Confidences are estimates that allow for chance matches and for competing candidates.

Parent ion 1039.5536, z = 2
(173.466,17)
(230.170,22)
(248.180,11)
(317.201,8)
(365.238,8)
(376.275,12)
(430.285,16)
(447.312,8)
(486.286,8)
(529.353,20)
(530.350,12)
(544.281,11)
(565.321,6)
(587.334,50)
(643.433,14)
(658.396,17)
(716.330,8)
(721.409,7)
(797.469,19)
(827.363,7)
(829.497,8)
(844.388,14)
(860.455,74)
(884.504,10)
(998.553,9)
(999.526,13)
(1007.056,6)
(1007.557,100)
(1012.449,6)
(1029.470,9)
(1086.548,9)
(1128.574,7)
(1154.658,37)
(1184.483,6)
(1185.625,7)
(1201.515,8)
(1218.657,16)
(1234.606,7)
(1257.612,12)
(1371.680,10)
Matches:
#1 [+229.1629]-SLVESDPEVADIM[+15.9949]AK[+229.1629] (high, 99%)
Modified residues: a TMT 6/10/11-plex tag on the N-terminus, oxidation on M13 and a TMT 6/10/11-plex tag on K15
Chemical formula: C84[13C]8H154N18[15N]2O31S
Share of listed intensity explained: 60%
Cleavages seen: 10 of 14
Species: Chaetomium thermophilum
Precursor neutral mass: 2077.093 Da
Stretches of unproven order: S5-D6, P7-E8, A10-D11, I12-M13
Annotation:
mz,ion
376.275,y1
447.312,y2
1218.657,y9
317.201,b1
430.285,b2
529.353,b3
658.396,b4
860.455,b6
1086.548,b8
1185.625,b9
1371.680,b11
530.350,y3-CH4SO
643.433,y4-CH4SO
829.497,y6-CH4SO
1154.658,y9-CH4SO
1007.557,prec-CH4SO++
230.170,tag ion

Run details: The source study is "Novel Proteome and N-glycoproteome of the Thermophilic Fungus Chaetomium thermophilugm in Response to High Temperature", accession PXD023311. Taxon: Thermochaetoides thermophila. Sample details: strain: CGMCC 3.17990; material: mycelium; medium: CCM medium; time: 3 days growth; temperature: 30, 50 and 55 °C mixed in one TMT set; fraction: 5. Digest: trypsin. Acquisition: HCD on Q Exactive Plus.